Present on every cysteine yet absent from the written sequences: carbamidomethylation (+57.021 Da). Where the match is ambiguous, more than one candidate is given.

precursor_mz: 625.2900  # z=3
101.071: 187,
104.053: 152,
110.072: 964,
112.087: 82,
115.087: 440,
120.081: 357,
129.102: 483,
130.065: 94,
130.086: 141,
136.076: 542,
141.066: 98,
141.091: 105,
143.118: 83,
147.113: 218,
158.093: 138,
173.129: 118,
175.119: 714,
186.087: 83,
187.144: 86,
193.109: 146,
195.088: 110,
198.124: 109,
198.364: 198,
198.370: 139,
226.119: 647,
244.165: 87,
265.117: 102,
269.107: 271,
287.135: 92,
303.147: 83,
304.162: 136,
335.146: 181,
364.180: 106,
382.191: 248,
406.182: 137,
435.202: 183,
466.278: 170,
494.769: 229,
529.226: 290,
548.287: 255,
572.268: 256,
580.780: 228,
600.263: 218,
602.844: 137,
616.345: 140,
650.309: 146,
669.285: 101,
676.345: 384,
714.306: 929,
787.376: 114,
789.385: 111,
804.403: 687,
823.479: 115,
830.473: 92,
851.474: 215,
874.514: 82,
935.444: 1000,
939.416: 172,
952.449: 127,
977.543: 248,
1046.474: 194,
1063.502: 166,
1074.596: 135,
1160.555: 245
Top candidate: HMIM(ox)ANPQMQQLMER
Reliability: secure, 99%
Modified residues: oxidation on M4; Calculated monoisotopic mass: 1872.8467 Da; Intensity explained: 63%; Source protein: Ubiquilin-4 (UBQLN4, Q9NRR5); Position in protein: 217-231; Taxon: Homo sapiens
Fragment ions:
175.119: y1
304.162: y2
435.202: y3
548.287: y4
676.345: y5
804.403: y6
935.444: y7
1063.502: y8
1160.555: y9
580.780: y9^2+
269.107: b2
382.191: b3
529.226: b4
265.117: b4^2+
600.263: b5
714.306: b6
406.182: b7^2+
939.416: b8
158.093: y1-NH3
287.135: y2-NH3
787.376: y6-NH3
1046.474: y8-NH3
572.268: y9-NH3^2+
364.180: b3-H2O
650.309: b6-CH4SO
186.087: internal AN
198.124: internal PQ-CO
226.119: internal PQ
101.071: imm Q
104.053: imm M
110.072: imm H
112.087: imm R-NH3

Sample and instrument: Sample organism: Homo sapiens. Experimental condition: strain: HEK293; material: cells; fraction: 03. enzyme=trypsin. Ions fragmented via HCD.